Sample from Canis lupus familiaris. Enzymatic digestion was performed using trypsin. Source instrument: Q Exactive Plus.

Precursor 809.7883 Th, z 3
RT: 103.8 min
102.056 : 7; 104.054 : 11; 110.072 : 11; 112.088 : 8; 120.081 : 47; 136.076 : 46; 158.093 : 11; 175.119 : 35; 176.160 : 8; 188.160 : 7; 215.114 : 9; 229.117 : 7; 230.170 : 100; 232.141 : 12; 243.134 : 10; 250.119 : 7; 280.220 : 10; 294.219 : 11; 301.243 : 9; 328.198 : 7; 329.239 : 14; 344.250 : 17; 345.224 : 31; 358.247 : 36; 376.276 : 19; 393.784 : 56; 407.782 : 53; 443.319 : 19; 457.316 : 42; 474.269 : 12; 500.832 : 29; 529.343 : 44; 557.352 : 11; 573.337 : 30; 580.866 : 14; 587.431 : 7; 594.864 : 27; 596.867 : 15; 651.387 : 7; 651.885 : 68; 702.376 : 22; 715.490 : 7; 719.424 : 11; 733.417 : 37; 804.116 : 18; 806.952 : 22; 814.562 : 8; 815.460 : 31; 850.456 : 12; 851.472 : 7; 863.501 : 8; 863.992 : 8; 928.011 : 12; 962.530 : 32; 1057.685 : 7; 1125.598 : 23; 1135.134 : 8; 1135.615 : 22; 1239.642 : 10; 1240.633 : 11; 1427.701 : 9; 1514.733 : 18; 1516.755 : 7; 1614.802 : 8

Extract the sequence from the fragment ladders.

The 3+ precursor at m/z 809.7883 corresponds to a neutral mass of 2426.343 Da.

The y-ion series, read from the C-terminus, with a start of 19.018 (water plus a proton):
y1 175.119: +156.101 = R
y2 232.141: +57.022 = G
y3 345.224: +113.083 = L/I
y4 474.269: +129.045 = E
y5 573.337: +99.068 = V
y6 702.376: +129.039 = E
y7 815.460: +113.084 = L/I
y8 962.530: +147.070 = F
y9 1125.598: +163.068 = Y
y10 1239.642: +114.044 = N
y12 1427.701: +188.059 = possibly G + M
y13 1514.733: +87.032 = S
The gap from the last y ion to the whole peptide (MH+) is 912.62, which corresponds to an unresolved gap

From the N-terminus, the b series, with one proton (1.007) as its origin:
b1 587.431: +586.424 = K(+229.16) with the terminal +229.16
b2 715.490: +128.059 = Q
b3 814.562: +99.072 = V
b? 1057.685: +243.123 = possibly R + S

Between the cleavages of b 814.562 and y 1514.733, by the precursor mass: 99.06 = V
Between the cleavages of b 1057.685 and y 1427.701, by the precursor mass: 57.03 = G
Between the cleavages of b 1057.685 and y 1239.642, by the precursor mass: 131.03 = M

We match the spectrum to [+229.1629]-K[+229.1629]QVVSGMNYFLEVEIGR, calculated mass 2426.340 Da. These steps cannot tell L from I.

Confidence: 99%
Peaks accounted for: 102.06 (immonium E) | 104.05 (immonium M) | 112.09 (immonium R-17) | 120.08 (immonium F) | 136.08 (immonium Y) | 158.09 (y1-17) | 175.12 (y1) | 215.11 (y2-17) | 229.12 (int(EV)) | 230.17 (cleaved tag) | 232.14 (y2) | 243.13 (int(LE)) | 294.22 (b1(2+)) | 328.20 (y3-17) | 345.22 (y3) | 358.25 (b2(2+)) | 407.78 (b3(2+)) | 457.32 (b4(2+)) | 474.27 (y4) | 500.83 (b5(2+)) | 529.34 (b6(2+)) | 573.34 (y5) | 587.43 (b1) | 594.86 (b7(2+)) | 651.89 (b8(2+)) | 702.38 (y6) | 715.49 (b2) | 733.42 (b9(2+)) | 804.12 (parent-17(3+)) | 806.95 (b10(2+)) | 814.56 (b3) | 815.46 (y7) | 863.50 (b11(2+)) | 928.01 (b12(2+)) | 962.53 (y8) | 1057.69 (b6) | 1125.60 (y9) | 1239.64 (y10) | 1427.70 (y12) | 1514.73 (y13)